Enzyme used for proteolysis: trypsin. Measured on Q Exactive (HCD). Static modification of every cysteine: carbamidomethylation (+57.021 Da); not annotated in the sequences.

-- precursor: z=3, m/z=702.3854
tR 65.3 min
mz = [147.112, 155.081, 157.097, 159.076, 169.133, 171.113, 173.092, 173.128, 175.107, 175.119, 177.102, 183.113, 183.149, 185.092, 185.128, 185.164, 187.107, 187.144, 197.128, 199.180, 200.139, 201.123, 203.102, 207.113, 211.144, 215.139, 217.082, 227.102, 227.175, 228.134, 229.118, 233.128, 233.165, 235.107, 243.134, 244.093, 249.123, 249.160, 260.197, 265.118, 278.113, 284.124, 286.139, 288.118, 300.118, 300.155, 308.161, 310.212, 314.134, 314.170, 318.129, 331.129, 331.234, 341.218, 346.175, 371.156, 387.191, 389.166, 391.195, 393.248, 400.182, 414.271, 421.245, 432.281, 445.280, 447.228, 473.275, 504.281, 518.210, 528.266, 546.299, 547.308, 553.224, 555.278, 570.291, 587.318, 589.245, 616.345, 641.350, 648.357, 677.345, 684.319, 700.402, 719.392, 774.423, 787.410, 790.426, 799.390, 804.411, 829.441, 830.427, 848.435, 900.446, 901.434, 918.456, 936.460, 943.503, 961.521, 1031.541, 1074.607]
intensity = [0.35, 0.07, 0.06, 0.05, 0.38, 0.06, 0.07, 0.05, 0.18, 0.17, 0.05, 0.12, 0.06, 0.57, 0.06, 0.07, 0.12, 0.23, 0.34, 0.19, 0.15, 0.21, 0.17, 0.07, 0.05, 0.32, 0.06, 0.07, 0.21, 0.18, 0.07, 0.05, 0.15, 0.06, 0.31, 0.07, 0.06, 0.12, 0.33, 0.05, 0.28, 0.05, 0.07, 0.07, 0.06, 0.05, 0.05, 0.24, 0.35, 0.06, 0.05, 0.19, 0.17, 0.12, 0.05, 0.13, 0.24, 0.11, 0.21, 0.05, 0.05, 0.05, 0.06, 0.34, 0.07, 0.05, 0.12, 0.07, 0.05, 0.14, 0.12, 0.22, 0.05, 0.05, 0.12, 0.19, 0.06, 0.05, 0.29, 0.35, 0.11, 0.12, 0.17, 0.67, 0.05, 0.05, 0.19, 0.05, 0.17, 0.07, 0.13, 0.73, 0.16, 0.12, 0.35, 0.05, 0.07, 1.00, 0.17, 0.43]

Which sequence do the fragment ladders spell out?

Since the precursor at m/z 702.3854 has charge 3+, its neutral mass is 2104.134 Da.

For the y series, read from the C-terminus and start from water plus a proton (19.018):
y1 147.112: +128.094 = K
y2 260.197: +113.085 = L/I
y3 331.234: +71.037 = A
y4 432.281: +101.047 = T
y5 547.308: +115.027 = D
y6 648.357: +101.049 = T
y7 719.392: +71.035 = A
y8 848.435: +129.043 = E
y9 961.521: +113.086 = L/I
y10 1074.607: +113.086 = L/I
Difference between MH+ and the last y ion: 1030.53 = a gap of unknown composition

Series: b; read from: N-terminus; start: a proton (1.007):
b2 203.102: +202.095 = maybe A + M, or T + T; order not shown
b? 528.266: +325.164 = a gap of unknown composition
b? 641.350: +113.084 = L/I
b? 804.411: +163.061 = Y
b? 918.456: +114.045 = N
b? 1031.541: +113.085 = L/I

So far the sequence reads <202.095><325.164>LYNLLLEATDTALK, with masses in place of the unread parts. Leu and Ile weigh the same, so both are written L.

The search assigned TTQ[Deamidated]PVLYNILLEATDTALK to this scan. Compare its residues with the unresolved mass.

Gap 202.095 -> TT (202.095)
Gap 325.164 -> Q[Deamidated]PV (325.164)
Its calculated mass is 2104.130 Da, and the precursor gives 2104.134.

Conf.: firm
Fragment annotation:
ion	m/z
y1	147.112
internal AT-H2O	155.081
internal PV-CO	169.133
internal AT	173.092
a2	175.107
b2-H2O	185.092
internal AL	185.128
internal PV	197.128
internal IL-CO	199.180
internal NI-CO	200.139
b2	203.102
internal LE-CO	215.139
internal TD	217.082
internal Q[Deamidated]P	227.102
internal IL	227.175
internal NI	228.134
internal LE	243.134
y2	260.197
internal YN	278.113
internal ATD	288.118
internal TDT-H2O	300.118
internal PVL	310.212
b3-H2O	314.134
internal LEA	314.170
internal TDT	318.129
y3	331.234
internal NIL	341.218
internal ATDT	389.166
internal LYN	391.195
y4-H2O	414.271
y4	432.281
internal PVLY	473.275
internal LYNI	504.281
b5	528.266
y5	547.308
internal PVLYN	587.318
b6	641.350
y6	648.357
internal PVLYNI	700.402
y7	719.392
b7	804.411
y8-H2O	830.427
y8	848.435
b8-H2O	900.446
b8-NH3	901.434
b8	918.456
y9-H2O	943.503
y9	961.521
b9	1031.541
y10	1074.607